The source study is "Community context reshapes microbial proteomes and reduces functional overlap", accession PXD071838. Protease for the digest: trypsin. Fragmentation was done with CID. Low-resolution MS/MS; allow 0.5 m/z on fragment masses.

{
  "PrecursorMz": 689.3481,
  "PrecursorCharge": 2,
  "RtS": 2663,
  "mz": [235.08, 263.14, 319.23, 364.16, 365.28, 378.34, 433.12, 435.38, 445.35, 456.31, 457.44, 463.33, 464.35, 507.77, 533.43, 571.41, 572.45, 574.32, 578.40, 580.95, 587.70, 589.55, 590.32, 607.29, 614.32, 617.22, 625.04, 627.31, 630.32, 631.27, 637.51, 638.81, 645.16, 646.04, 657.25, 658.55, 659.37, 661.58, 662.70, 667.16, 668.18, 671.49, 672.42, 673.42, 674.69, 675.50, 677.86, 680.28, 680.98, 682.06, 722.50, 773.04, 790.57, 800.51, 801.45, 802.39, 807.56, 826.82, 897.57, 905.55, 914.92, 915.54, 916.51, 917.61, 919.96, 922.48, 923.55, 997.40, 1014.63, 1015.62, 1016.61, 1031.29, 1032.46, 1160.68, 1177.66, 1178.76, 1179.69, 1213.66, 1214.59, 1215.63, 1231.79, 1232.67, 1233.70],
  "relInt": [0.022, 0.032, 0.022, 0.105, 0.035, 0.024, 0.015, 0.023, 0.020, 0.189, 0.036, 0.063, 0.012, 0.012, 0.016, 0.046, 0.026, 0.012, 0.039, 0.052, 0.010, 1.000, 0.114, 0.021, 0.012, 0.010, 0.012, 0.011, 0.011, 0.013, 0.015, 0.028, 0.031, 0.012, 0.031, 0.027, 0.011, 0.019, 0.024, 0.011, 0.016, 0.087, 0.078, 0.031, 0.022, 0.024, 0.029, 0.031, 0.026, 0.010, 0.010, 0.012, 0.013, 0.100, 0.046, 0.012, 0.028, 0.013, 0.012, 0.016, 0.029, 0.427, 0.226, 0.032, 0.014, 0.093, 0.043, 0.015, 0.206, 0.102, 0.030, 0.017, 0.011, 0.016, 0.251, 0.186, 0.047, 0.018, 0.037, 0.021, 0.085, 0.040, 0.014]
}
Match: TVYVDNDDPLVK
Confidence in the match: 99%
Mods: none | Molecular formula: C61H96N14O22 | Calculated mass: 1376.6824 Da | Matched intensity: 73% | Bond coverage: 7 of 11 | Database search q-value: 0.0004 | Species: Butyrivibrio fibrisolvens
Marked peaks: 364.16: b3, 365.28: b3 iso1, 435.38: a4, 445.35: b4-H2O, 456.31: y4, 457.44: y4 iso1, 463.33: b4, 464.35: b4 iso1, 571.41: y5, 578.40: b5, 589.55: y10++, 675.50: b6-NH3, 800.51: y7, 801.45: y7 iso1, 807.56: b7, 915.54: y8, 916.51: y8 iso1, 922.48: b8, 923.55: b8 iso1, 1014.63: y9, 1015.62: y9 iso1, 1177.66: y10, 1178.76: y10 iso1, 1214.59: b11-NH3, 1215.63: b11-NH3 iso1, 1231.79: b11, 1232.67: b11 iso1